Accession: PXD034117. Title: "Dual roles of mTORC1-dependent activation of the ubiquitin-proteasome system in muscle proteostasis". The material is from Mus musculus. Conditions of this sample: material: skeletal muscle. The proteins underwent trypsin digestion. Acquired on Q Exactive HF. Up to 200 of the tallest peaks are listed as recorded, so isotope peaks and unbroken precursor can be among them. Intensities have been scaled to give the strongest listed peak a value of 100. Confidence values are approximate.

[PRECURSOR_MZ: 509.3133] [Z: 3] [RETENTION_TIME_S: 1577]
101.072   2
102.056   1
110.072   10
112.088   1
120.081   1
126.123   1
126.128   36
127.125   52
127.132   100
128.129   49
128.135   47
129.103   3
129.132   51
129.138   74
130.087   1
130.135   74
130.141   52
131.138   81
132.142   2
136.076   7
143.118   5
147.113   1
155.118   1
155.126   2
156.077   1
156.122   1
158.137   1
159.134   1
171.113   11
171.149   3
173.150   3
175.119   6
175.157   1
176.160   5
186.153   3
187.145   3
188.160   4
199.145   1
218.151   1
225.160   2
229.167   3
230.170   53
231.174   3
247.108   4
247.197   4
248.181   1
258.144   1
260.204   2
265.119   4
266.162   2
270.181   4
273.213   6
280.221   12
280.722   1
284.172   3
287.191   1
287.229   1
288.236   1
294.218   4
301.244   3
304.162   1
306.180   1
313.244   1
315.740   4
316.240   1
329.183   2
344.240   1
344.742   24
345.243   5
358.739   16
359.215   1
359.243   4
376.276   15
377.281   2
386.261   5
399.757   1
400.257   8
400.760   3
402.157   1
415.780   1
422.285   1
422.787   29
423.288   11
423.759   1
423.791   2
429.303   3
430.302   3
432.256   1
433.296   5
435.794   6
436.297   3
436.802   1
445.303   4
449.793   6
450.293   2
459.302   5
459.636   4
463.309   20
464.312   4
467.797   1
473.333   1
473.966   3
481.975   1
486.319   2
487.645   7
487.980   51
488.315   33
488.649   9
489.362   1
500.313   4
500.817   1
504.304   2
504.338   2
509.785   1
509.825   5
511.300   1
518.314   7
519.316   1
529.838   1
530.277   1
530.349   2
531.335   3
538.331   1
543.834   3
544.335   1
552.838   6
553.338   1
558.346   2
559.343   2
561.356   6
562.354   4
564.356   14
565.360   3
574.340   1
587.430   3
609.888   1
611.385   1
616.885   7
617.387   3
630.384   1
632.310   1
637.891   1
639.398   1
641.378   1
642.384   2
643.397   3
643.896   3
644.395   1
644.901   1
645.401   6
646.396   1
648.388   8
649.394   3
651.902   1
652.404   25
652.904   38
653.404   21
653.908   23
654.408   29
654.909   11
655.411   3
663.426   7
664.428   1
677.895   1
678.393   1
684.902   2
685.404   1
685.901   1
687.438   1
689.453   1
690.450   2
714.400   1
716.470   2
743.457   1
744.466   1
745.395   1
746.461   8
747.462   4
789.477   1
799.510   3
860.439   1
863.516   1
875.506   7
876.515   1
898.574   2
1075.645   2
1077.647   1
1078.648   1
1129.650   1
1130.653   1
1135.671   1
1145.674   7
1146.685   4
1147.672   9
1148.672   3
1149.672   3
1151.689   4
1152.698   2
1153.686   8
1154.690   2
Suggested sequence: (tmt)-K(tmt)EM(ox)VTSK(tmt), 90%
PTMs: a TMT 6/10/11-plex tag on the N-terminus, a TMT 6/10/11-plex tag on K1, oxidation on M3 and a TMT 6/10/11-plex tag on K7
Molecular formula: C58[13C]12H123N12[15N]3O19S
Calculated mass: 1524.9154 Da
Precursor error: +1.7 ppm
Matched intensity: 59%
Backbone bonds with an ion: 6 of 6
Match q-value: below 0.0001
From protein: EH domain-containing protein 4 (Ehd4, Q9EQP2)
Taxon: Mus musculus
Peak annotations:
- 127.132: reporter ion
- 131.138: reporter ion
- 130.135: reporter ion
- 129.138: reporter ion
- 230.170: intact tag
- 130.141: reporter ion
- 127.125: reporter ion
- 129.132: reporter ion
- 487.980: parent-CH4SO+++
- 128.129: reporter ion
- 128.135: reporter ion
- 126.128: reporter ion
- 488.315: parent-CH4SO+++ 13C
- 463.309: y2
- 358.739: b2++
- 376.276: y1
- 564.356: y3
- 488.649: parent-CH4SO+++ 13C2
- 746.461: y5-CH4SO
- 663.426: y4
- 875.506: y6-CH4SO
- 294.218: b1++
- 359.243: b2++ 13C
- 747.462: y5-CH4SO 13C
- 464.312: y2 13C
- 231.174: intact tag 13C
- 565.360: y3 13C
- 799.510: b3-CH4SO
- 587.430: b1
- 716.470: b2
- 377.281: y1 13C
- 898.574: b4-CH4SO
- 132.142: reporter ion 13C
- 102.056: E immonium
- 646.396: y4-NH3
- 664.428: y4 13C
- 432.256: b3++
- 126.123: reporter ion
- 876.515: y6-CH4SO 13C